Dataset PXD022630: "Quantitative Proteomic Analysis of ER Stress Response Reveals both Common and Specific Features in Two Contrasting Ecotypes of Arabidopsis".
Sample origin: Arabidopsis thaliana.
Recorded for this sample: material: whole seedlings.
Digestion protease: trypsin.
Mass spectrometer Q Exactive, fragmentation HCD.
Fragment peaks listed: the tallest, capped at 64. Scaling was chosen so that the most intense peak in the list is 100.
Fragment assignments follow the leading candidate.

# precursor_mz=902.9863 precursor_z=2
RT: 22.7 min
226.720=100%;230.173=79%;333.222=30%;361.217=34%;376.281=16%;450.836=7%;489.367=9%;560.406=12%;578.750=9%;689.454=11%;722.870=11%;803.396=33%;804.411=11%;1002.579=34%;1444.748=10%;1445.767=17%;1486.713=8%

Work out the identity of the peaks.
376.281 y1 +K[TMT6plex]; 489.367 y2 +L; 560.406 y3 +A; 689.454 y4 +E; 1002.579 y7 +PTD; 1444.748 y11; 722.870 y11++; 361.217 b1 +[TMT6plex]-M; 803.396 b5; 333.222 a1; 230.173 cleaved tag; 804.411 b5 M+1; 1445.767 y11 M+1

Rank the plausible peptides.
[TMT6plex]-MPTEDPTDEALK[TMT6plex], probability 99%

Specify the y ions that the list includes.
y1, y2, y3, y4, y7 and y11.

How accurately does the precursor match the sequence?
Against the calculated m/z of 902.9738, the error is +13.9 ppm.

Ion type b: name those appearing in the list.
b1 and b5.